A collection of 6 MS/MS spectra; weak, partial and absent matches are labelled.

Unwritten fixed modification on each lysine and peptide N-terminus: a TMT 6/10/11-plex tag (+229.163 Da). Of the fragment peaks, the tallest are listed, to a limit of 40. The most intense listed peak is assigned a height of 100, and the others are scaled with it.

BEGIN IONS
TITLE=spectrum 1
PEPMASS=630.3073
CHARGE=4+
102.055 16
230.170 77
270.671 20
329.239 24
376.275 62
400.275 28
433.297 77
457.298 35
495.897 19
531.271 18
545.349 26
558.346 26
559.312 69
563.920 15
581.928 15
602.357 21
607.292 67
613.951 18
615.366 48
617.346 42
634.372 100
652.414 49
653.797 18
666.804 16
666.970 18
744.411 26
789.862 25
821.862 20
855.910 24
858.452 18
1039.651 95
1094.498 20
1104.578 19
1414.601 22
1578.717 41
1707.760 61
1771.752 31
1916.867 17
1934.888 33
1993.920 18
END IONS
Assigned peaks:
102.055  immonium E
230.170  tag ion
329.239  b1+
376.275  y1+
400.275  b2+
433.297  y2+
457.298  b3+
558.346  b4+
615.366  b5+
617.346  y4-NH3+
634.372  y4+
744.411  b6+
858.452  b8+
1414.601  b12+
1578.717  b14-CH4SO+
1707.760  b15-CH4SO+
1771.752  b15+
1934.888  b17-CH4SO+
Peptide: VAGTGEGGLEEM[+15.9949]VEELNSGK with a calcium ion in place of two protons (+37.947 Da) (unlocalised)
Match probability: 90%

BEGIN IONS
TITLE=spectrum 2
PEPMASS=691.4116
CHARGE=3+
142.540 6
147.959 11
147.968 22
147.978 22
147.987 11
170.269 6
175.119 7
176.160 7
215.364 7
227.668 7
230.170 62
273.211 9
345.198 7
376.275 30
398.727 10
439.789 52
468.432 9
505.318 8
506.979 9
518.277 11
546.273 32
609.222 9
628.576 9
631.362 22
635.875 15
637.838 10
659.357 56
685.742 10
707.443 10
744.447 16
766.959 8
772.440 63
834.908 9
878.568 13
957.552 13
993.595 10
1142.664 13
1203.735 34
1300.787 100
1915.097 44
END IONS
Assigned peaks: no ion series assigned
Peptide: unassigned

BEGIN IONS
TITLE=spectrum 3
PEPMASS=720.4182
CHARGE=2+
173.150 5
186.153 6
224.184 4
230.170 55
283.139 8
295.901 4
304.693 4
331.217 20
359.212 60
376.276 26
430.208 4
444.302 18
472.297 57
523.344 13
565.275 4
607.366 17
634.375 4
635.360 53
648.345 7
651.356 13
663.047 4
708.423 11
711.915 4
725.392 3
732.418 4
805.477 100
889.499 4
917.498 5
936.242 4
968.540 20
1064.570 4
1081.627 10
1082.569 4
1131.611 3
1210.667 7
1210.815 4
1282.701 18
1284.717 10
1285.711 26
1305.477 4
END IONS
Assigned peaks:
230.170  tag ion
283.139  internal PGQ
331.217  a1+
359.212  b1+
376.276  y1+
430.208  internal PGQF
444.302  a2+
472.297  b2+
523.344  y2+
607.366  a3+
634.375  y3-NH3+
635.360  b3+
708.423  y4+
732.418  b4+
805.477  y5+
889.499  a6+
917.498  b6+
968.540  y6+
1064.570  b7+
1081.627  y7+
Peptide: ELYPGQFK
Match probability: 99%
Chemical formula: C63[13C]8H108N12[15N]2O17
Source protein: NAD-dependent protein deacetylase sirtuin-2 (SIRT2, A0A8P0TSC5)

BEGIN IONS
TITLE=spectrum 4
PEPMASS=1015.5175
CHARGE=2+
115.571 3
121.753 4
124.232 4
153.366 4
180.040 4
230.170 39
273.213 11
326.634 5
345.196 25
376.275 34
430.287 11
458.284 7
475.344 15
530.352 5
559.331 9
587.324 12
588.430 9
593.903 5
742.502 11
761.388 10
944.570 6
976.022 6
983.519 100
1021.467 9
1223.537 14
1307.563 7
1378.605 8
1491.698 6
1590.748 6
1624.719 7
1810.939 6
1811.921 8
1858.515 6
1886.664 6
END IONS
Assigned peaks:
230.170  tag ion
345.196  b1+
376.275  y1+
430.287  a2+
458.284  b2+
475.344  y2+
559.331  a3+
587.324  b3+
588.430  y3+
742.502  y5-CH4SO+
761.388  b5+
1021.467  b7+
1223.537  b9+
Peptide: DIESSMESDM[+15.9949]ALVK selected as M+1
Match probability: 99%
Chemical formula: C79[13C]8H147N17[15N]2O31S2
Source protein: Microtubule-associated protein (MAP4, A0A8C0P3H4)

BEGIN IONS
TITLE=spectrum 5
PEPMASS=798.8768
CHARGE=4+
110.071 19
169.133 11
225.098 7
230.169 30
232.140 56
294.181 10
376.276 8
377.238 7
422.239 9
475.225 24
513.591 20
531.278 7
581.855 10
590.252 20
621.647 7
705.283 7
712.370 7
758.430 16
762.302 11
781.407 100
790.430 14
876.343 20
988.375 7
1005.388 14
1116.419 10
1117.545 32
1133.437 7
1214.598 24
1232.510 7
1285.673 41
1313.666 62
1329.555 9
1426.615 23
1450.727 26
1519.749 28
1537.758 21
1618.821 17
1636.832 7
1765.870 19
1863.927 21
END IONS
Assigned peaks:
110.071  immonium H
225.098  internal HS
230.169  tag ion
232.140  y2+
294.181  internal PPV
377.238  b1+
422.239  internal PPVQ
475.225  y5+
590.252  y6+
621.647  b14+++
705.283  y7+
762.302  y8+
876.343  y9+
1005.388  y10+
1116.419  y11-NH3+
1117.545  b7+
1133.437  y11+
1214.598  b8+
1232.510  y12+
1285.673  a9+
1313.666  b9+
1329.555  y13+
1426.615  y14+
1450.727  b10+
1519.749  b11-H2O+
1537.758  b11+
1618.821  b12-H2O+
1636.832  b12+
1765.870  b13+
Peptide: FPDREENPVHSVEPPVQENGDDAGDGR selected as M+1
Match probability: 99%
Chemical formula: C131[13C]4H204N39[15N]O50
Source protein: Vigilin (HDLBP, A0A8P0TEX9)

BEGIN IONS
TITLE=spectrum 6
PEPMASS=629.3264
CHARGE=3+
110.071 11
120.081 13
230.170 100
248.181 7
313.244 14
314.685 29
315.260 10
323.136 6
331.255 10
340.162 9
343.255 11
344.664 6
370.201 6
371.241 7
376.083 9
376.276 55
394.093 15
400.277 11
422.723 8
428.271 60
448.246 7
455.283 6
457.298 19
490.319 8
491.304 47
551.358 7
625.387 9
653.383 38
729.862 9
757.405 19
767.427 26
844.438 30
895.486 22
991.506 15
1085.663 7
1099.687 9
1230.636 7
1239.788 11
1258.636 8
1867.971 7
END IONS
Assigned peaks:
110.071  immonium H
120.081  immonium F
230.170  tag ion
314.685  y3++
340.162  internal PQN
370.201  y4-H2O++
376.276  y1+
400.277  a2+
422.723  y5++
428.271  b2+
491.304  y2+
625.387  a4+
653.383  b4+
729.862  y10++
757.405  y4+
767.427  b5+
844.438  y5+
895.486  b6+
991.506  y6+
1230.636  a9+
1258.636  b9+
Peptide: PTPQNQFSEHDK
Match probability: 90%
Chemical formula: C77[13C]8H130N20[15N]2O26
Source protein: Tight junction protein 1 (TJP1, O97758)

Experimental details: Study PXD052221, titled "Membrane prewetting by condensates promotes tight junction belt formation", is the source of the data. Species of origin: Canis lupus familiaris. Digestion enzyme: trypsin. The instrument was Orbitrap Fusion Lumos.